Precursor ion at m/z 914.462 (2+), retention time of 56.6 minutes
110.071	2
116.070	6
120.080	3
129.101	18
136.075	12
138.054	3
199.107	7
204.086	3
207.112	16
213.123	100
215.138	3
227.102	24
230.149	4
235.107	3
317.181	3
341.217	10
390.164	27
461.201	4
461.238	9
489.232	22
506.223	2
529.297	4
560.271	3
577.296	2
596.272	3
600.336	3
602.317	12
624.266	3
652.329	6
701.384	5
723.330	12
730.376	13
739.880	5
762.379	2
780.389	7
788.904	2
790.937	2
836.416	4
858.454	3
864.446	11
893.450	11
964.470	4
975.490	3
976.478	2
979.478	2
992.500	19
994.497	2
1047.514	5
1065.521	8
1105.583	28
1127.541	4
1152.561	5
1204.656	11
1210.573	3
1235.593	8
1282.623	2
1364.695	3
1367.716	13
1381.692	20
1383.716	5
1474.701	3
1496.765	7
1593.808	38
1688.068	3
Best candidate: AYPEYVIQYTASTKPP - confident
PTMs: none
Formula: C86H126N18O26
Monoisotopic mass: 1826.9091 Da
Share of listed intensity explained: 74%
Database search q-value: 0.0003
From protein: Poly(ADP-ribose) polymerase family member 12 (PARP12, E1B7S1)
Protein positions: 670-685
Neutral mass: 1826.909 Da
Peak assignments:
116.070: y1+
213.123: y2+
341.217: y3+
529.297: y5+
600.336: y6+
701.384: y7+
864.446: y8+
992.500: y9+
1105.583: y10+
1204.656: y11+
1367.716: y12+
1496.765: y13+
1593.808: y14+
235.107: b2+
461.201: b4+
624.266: b5+
723.330: b6+
836.416: b7+
964.470: b8+
1127.541: b9+
739.880: y13-H2O++
788.904: y14-NH3++
1210.573: b10-H2O+
207.112: a2+
596.272: a5+
199.107: int. PE-CO
227.102: int. PE
230.149: int. TK
317.181: int. STK
390.164: int. YPE
489.232: int. PEYV
602.317: int. PEYVI
730.376: int. PEYVIQ
136.075: imm. Y

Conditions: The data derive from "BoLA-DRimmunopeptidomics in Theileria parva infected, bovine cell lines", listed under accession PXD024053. The analysed material came from Bos taurus. No protease step here; the peptides were measured undigested.